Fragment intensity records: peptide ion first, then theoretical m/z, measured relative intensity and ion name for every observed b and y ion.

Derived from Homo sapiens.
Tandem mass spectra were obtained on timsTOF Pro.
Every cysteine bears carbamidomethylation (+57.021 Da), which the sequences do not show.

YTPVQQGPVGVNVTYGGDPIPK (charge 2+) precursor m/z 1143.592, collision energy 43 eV
454.302:94 "y4"
461.239:63 "b4"
589.298:90 "b5"
683.372:45 "y7"
717.357:100 "b6"
774.378:38 "b7"
846.436:51 "y8"
970.499:76 "b9"
1160.595:59 "y11"
1339.700:54 "b13"
1569.827:10 "y16"

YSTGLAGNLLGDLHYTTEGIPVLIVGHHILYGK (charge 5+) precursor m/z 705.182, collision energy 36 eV
367.198:100 "y3"
512.290:77 "y9 2+"
568.832:60 "y10 2+"
593.366:56 "y5"
625.374:83 "y11 2+"
650.314:40 "b7"
674.909:86 "y12 2+"
723.435:65 "y13 2+"
877.441:48 "b9"
924.505:38 "y8"
974.057:65 "y18 2+"
982.473:36 "b19 2+"
1023.573:27 "y9"
1087.542:48 "b21 2+"
1136.657:52 "y10"
1249.742:49 "y11"

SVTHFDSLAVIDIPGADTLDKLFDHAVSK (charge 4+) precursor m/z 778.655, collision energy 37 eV
333.213:27 "y3"
425.214:28 "b4"
458.748:57 "y8 2+"
479.735:50 "b9 2+"
529.269:62 "b10 2+"
541.309:57 "y5"
572.283:49 "b5"
643.325:61 "b12 2+"
656.336:48 "y6"
687.310:21 "b6"
687.375:22 "y12 2+"
744.888:90 "y13 2+"
774.342:15 "b7"
803.405:18 "y7"
808.918:95 "y15 2+"
857.444:100 "y16 2+"
887.426:33 "b8"
913.986:38 "y17 2+"
916.489:48 "y8"
958.463:48 "b9"
971.499:45 "y18 2+"
1028.042:37 "y19 2+"
1057.531:30 "b10"
1285.642:60 "b12"